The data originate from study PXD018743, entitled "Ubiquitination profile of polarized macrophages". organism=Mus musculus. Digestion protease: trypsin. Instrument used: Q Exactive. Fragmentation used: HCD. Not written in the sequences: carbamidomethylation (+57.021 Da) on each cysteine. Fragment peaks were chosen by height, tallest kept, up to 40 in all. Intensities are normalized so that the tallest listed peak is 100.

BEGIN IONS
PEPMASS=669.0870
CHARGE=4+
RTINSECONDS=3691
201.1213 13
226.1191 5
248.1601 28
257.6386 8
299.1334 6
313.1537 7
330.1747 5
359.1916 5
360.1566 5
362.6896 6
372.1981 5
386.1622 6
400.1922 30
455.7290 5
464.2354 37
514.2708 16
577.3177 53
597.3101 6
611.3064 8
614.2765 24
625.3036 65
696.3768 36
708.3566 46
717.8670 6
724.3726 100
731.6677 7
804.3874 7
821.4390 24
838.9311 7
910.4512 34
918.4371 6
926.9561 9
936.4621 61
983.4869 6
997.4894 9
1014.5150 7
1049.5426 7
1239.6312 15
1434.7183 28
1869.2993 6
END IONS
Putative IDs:
1. RNEPQVWSK[GG]PSNSLDLMISETK (confident)
Modifications: a diglycine remnant of ubiquitin on K9; Calculated mass: 2672.3228 Da; Precursor mass error: -1.5 ppm; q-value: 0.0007; Order not fixed by the main ion series: R1-E3, P4-Q5, P10-S13, S19-E20, T21-K22
Fragment matches: 201.1213 is SL internal; 226.1191 is PQ internal; 248.1601 is y2; 299.1334 is PSN internal; 313.1537 is b5^2+; 330.1747 is SK[GG] internal; 359.1916 is y3-18; 360.1566 is DLM internal; 362.6896 is b6^2+; 372.1981 is a3; 400.1922 is b3; 455.7290 is b7^2+; 464.2354 is y4; 577.3177 is y5; 597.3101 is a5; 611.3064 is b9-18^2+; 614.2765 is PSNSLD internal; 625.3036 is b5; 696.3768 is a6; 708.3566 is y6; 717.8670 is y13^2+; 724.3726 is b6; 804.3874 is b13-17^2+; 821.4390 is y7; 838.9311 is y14^2+; 910.4512 is b7; 918.4371 is b15-17^2+; 926.9561 is b15^2+; 936.4621 is y8; 983.4869 is b16^2+; 997.4894 is b8; 1049.5426 is y9; 1239.6312 is b9; 1434.7183 is y13